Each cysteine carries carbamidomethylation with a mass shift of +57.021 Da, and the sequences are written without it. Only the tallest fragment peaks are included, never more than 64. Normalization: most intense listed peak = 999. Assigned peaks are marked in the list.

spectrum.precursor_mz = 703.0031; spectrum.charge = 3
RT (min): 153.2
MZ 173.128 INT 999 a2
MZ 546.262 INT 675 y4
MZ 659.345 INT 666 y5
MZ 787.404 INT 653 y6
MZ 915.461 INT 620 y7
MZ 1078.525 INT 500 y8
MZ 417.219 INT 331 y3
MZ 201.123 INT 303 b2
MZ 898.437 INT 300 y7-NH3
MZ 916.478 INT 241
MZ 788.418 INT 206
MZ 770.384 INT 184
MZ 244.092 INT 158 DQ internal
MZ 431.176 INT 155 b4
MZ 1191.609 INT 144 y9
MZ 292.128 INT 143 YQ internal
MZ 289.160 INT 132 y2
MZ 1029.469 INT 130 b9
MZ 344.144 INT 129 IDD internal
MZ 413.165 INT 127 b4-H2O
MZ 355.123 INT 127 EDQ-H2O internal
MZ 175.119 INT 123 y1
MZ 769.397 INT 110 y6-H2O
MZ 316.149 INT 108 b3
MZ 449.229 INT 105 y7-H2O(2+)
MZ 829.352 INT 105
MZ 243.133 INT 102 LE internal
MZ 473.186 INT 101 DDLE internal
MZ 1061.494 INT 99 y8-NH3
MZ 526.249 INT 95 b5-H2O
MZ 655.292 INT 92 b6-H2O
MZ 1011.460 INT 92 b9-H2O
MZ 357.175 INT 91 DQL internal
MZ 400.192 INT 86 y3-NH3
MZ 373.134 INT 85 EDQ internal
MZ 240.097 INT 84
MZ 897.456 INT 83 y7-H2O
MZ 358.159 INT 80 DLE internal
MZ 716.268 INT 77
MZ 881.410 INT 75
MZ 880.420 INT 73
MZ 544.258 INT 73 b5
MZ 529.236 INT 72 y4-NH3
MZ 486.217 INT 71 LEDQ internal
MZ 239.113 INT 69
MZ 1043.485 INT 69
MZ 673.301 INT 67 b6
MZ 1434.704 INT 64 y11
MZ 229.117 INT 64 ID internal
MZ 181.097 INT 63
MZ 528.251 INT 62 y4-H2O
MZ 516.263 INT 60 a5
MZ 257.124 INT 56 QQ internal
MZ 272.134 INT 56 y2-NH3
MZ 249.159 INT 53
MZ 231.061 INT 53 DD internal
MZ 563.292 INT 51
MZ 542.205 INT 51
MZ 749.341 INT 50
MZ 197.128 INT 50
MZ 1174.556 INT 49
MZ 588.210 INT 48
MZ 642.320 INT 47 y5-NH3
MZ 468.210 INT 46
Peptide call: SIDDLEDQLYQQLEQNR
Confidence in the match: 99%
Not ruled out: -
Chemical formula: C88H139N25O35
Theoretical neutral mass: 2105.9865 Da
Backbone bonds with an ion: 14 of 16
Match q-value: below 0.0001
Organism: Macaca mulatta
Observed mass: 2105.987 Da
Residues whose order the peaks leave open: S1-I2, D7-Q8

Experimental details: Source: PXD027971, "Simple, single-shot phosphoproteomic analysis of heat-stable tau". Organisms in this study: Macaca mulatta and Rattus norvegicus. Sample conditions: material: dorsolateral prefrontal cortex; time: 25.3 years of age; age group: aged; extract: heat-stable fraction, total lysate (unenriched). Digestion: trypsin. The measurements were made on Q Exactive.